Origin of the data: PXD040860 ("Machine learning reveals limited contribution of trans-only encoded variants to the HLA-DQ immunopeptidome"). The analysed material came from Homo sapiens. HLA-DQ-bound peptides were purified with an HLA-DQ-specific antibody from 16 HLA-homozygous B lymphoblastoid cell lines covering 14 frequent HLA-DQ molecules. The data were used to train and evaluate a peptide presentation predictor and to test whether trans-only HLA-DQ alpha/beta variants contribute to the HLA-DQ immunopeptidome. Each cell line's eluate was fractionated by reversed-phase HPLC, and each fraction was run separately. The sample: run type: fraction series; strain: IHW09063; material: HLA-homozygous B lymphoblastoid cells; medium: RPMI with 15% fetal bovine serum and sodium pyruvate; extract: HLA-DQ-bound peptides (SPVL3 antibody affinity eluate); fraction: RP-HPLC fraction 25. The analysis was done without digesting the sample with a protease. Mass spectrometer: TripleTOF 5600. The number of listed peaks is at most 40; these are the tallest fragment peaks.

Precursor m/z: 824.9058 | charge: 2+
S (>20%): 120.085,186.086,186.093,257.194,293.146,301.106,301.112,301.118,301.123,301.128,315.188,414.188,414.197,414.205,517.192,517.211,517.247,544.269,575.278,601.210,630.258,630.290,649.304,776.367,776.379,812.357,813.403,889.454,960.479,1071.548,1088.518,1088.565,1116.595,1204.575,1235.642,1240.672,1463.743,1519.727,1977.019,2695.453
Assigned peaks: 776.367: y(6), 889.454: y(7), 960.479: y(8), 1088.518: y(9), 1235.642: y(10), 1463.743: y(12), 186.086: b(2), 301.112: b(3), 414.197: b(4), 1071.548: b(10)-H2O, 517.211: int(TDHY)
Peptide call: NADLFQAITDHYIQ - 99%
Formula: C74H109N19O24 | Calculated mass: 1647.7893 Da | Mass error: +4.7 ppm | Explained intensity: 34% | Backbone bonds with an ion: 7 of 13 | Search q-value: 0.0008 | Protein: Prolyl 3-hydroxylase 1 (P3H1, Q32P28) | Organism: Homo sapiens | Observed mass: 1647.797 Da | Order taken from the database: N1-A2, T9-Q14